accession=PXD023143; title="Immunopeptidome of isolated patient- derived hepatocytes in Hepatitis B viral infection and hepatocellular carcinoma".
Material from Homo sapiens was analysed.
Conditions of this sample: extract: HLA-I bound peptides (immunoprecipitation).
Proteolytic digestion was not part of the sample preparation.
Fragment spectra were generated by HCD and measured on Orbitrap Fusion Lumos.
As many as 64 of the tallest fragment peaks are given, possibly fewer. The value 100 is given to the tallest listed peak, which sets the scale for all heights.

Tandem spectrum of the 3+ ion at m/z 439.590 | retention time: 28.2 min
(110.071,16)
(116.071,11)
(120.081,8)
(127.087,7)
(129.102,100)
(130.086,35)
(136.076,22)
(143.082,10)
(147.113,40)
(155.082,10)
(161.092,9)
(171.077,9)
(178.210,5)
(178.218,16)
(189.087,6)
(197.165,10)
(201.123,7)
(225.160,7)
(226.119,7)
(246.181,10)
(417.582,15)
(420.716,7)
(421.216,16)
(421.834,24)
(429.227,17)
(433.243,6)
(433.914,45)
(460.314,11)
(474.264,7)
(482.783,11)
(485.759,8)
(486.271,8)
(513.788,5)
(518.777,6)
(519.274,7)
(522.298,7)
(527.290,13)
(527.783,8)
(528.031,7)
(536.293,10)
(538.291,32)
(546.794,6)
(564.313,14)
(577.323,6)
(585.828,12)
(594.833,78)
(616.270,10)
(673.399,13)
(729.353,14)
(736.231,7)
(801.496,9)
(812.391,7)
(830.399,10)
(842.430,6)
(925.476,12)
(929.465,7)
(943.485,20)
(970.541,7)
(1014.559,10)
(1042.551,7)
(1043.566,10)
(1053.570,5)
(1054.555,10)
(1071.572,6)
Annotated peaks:
147.113 → y1
246.181 → y2
460.314 → y4
474.264 → y8++
538.291 → y9++
594.833 → y10++
429.227 → b7++
970.541 → b8
1071.572 → b9
536.293 → b9++
585.828 → b10++
129.102 → y1-H2O
130.086 → y1-NH3
225.160 → b2-NH3
420.716 → b7-NH3++
1053.570 → b9-H2O
1054.555 → b9-NH3
527.290 → b9-H2O++
527.783 → b9-NH3++
433.914 → precursor-NH3+++
201.123 → internal-TV
Leading candidate: KLQERSDLTVK - 0.99
PTMs: none | Formula: C56H101N17O19 | Theoretical neutral mass: 1315.7460 Da | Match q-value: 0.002 | From protein: Serine palmitoyltransferase 1 (SPTLC1, O15269) | Organism: Homo sapiens | Order not fixed by the main ion series: E4-D7